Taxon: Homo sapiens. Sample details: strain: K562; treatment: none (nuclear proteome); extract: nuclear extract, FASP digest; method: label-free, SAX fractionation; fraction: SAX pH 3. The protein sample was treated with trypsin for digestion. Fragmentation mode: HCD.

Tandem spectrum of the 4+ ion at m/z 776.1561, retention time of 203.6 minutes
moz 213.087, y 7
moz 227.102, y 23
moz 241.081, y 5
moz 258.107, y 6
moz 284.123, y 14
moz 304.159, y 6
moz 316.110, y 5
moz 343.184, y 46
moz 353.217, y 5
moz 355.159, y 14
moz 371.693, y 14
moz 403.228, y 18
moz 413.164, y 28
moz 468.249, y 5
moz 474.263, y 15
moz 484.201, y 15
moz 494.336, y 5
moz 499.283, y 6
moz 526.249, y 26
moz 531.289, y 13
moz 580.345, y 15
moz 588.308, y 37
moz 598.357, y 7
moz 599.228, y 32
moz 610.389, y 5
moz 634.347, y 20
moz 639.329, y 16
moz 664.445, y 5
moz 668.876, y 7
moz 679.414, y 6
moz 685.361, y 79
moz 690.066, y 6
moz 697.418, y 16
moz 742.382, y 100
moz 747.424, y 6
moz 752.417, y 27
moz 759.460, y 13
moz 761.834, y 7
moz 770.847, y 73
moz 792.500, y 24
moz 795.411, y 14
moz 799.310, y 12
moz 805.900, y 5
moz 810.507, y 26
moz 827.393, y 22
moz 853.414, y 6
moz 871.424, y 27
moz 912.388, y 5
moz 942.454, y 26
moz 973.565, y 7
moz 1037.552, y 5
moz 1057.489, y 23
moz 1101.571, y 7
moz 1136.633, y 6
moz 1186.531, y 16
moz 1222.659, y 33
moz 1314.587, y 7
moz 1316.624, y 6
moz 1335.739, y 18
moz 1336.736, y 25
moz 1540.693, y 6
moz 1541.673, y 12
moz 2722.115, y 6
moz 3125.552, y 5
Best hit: TVLGQVVLPGEELLLPEQEDAEGPGGAVER
Confidence: near certain, 99%
Other possibilities: none close
Theoretical neutral mass: 3100.5928 Da
Explained intensity: 81%
Source protein: Exosome complex component RRP40 (EXOSC3, Q9NQT5)
Position in protein: 22-51
Taxon: Homo sapiens
Residues whose order the peaks leave open: T1-Q5, P9-E12, P16-E17, E29-R30
Peak assignments: y8 = 742.382; y7 = 685.361; y15^2+ = 770.847; y7^2+ = 343.184; y6 = 588.308; b12 = 1222.659; int PEQED = 599.228; int PGEE = 413.164; y9 = 871.424; b8 = 810.507; int PGEEL = 526.249; y10 = 942.454; b13 isotope = 1336.736; b8-H2O = 792.500; y11 = 1057.489; int PE = 227.102; y16^2+ = 827.393; b13 = 1335.739; y3 = 403.228; y12 = 1186.531; b7 = 697.418; int PGEELL = 639.329; int PEQE = 484.201; b6-H2O = 580.345; y4 = 474.263; y8^2+ = 371.693; int PEQ = 355.159; int PGE = 284.123; y5 = 531.289; b6 = 598.357; y15-H2O^2+ = 761.834; y13 = 1314.587; y2 = 304.159; y15 = 1540.693; y9-H2O = 853.414; int EQ = 258.107; b7-H2O = 679.414; b5 = 499.283; b4-H2O = 353.217